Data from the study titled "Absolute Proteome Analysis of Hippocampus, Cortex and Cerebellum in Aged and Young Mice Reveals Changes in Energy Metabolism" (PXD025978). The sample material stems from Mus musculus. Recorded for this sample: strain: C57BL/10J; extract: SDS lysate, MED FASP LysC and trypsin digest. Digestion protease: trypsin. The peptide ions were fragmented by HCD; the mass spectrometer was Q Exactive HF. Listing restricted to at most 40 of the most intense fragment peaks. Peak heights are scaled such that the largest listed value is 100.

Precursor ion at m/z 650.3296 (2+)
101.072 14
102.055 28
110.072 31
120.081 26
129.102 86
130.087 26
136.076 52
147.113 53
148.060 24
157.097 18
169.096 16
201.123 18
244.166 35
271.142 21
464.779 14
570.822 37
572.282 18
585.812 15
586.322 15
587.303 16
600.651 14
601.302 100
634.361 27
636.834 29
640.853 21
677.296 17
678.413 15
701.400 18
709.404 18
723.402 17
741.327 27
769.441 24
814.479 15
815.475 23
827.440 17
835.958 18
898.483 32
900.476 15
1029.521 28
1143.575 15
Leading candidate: GVNMETARFFK (almost certain)
Formula: C58H90N16O16S; Mass error: +0.4 ppm; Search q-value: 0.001; Neutral mass: 1298.645 Da; Termini: one end was not made by the enzyme
Interpreted peaks: {"102.055": "imm(E)", "120.081": "imm(F)", "129.102": "a2", "130.087": "y1-NH3", "147.113": "y1", "157.097": "b2", "271.142": "b3", "572.282": "y9 2+", "769.441": "y6", "898.483": "y7", "1029.521": "y8", "1143.575": "y9"}